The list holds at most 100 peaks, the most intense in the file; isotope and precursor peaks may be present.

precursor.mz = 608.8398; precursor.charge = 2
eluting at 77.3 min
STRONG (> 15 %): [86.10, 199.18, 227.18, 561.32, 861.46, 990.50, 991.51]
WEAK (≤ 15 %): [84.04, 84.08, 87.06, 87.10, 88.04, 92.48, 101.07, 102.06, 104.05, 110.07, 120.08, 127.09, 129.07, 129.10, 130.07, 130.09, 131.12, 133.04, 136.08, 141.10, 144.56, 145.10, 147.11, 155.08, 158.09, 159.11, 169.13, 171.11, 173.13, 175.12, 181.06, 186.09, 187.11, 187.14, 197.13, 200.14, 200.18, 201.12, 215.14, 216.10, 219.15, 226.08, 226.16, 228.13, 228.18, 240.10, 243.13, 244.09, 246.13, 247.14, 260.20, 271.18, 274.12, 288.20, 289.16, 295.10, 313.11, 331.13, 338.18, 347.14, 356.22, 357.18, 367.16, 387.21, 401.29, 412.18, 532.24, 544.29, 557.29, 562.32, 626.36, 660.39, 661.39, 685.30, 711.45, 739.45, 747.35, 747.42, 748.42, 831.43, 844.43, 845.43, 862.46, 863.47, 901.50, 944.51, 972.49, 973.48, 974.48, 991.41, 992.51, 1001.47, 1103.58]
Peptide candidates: {"LIENSVC(cam)LLR": "99%"}
Precursor error: +0.4 ppm
Intensity explained: 81%
Measured neutral mass: 1215.665 Da
Order not shown by the fragments: none
Fragment ions:
84.04,Imm-E-H2O
86.10,Imm-L/I
87.06,Imm-N
87.10,Imm-L/I iso1
102.06,Imm-E
133.04,Imm-C(cam)
158.09,y1-NH3
159.11,int. SV-CO
175.12,y1
187.11,int. SV
199.18,a2
200.18,a2 iso1
215.14,int. IE-CO
216.10,int. EN-CO
226.08,int. EN-H2O
227.18,b2
228.18,b2 iso1
243.13,int. IE
244.09,int. EN
246.13,int. C(cam)L-CO
271.18,y2-NH3
274.12,int. C(cam)L
288.20,y2
313.11,int. ENS-H2O
331.13,int. ENS
347.14,int. SVC(cam)
356.22,b3
357.18,int. IEN
387.21,int. C(cam)LL
401.29,y3
544.29,y4-NH3
557.29,b5
561.32,y4
562.32,y4 iso1
660.39,y5
661.39,y5 iso1
747.42,y6
748.42,y6 iso1
844.43,y7-NH3
845.43,y7-NH3 iso1
861.46,y7
862.46,y7 iso1
863.47,y7 iso2
972.49,y8-H2O
973.48,y8-NH3
974.48,y8-NH3 iso1
990.50,y8
991.51,y8 iso1
992.51,y8 iso2
1103.58,y9

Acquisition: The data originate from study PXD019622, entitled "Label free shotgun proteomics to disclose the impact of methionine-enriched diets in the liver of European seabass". Biological source: Dicentrarchus labrax. Protein digestion was performed with trypsin. MS instrument: Q Exactive.